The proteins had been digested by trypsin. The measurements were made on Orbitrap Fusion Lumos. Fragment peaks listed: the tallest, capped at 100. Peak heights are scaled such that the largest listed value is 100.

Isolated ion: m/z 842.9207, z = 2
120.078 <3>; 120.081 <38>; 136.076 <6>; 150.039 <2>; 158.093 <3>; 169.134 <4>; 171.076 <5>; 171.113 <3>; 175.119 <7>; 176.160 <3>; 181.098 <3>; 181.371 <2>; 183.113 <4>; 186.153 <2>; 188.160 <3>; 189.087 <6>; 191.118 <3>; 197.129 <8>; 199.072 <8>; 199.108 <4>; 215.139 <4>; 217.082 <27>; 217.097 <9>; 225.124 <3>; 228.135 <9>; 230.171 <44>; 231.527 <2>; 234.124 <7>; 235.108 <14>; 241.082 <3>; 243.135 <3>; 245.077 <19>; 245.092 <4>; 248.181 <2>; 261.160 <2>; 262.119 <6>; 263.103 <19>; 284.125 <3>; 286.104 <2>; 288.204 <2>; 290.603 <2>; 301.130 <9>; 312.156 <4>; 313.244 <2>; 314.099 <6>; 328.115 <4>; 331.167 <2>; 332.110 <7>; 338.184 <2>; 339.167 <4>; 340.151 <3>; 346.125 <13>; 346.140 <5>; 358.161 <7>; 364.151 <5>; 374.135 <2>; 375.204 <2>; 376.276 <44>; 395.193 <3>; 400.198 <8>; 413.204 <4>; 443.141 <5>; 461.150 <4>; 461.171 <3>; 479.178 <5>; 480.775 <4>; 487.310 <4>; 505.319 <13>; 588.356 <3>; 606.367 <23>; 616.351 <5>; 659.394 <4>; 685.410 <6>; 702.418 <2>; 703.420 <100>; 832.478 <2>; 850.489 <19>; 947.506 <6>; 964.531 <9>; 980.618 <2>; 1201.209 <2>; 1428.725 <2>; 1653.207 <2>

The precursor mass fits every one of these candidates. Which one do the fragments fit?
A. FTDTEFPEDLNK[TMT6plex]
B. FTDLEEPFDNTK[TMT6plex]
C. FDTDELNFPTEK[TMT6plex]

C fits best. Matching b and y ions: 2 for A, 2 for B and 9 for C.

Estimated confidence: very high, 99%
Interpreted peaks:
y1	376.28
y2	505.32
y3	606.37
y4	703.42
y5	850.49
y6	964.53
b2	263.10
b3	364.15
b4	479.18
y2-H2O	487.31
y3-H2O	588.36
y4-H2O	685.41
y5-H2O	832.48
y6-NH3	947.51
b2-H2O	245.09
b3-H2O	346.14
b4-H2O	461.17
a2	235.11
int(PT-CO)	171.11
int(PT-H2O)	181.10
int(DT-CO)	189.09
int(DT-H2O)	199.07
int(PT)	199.11
int(EL-CO)	215.14
int(DT)	217.08
int(EL-H2O)	225.12
int(LN)	228.14
int(NF-CO)	234.12
int(EL)	243.14
int(DE)	245.08
int(NF)	262.12
int(DTD-H2O)	314.10
int(TDE-H2O)	328.12
int(DTD)	332.11
int(DEL-H2O)	340.15
int(TDE)	346.13
int(DEL)	358.16
int(LNF)	375.20
int(DTDE)	461.15
imm F	120.08
cleaved tag	230.17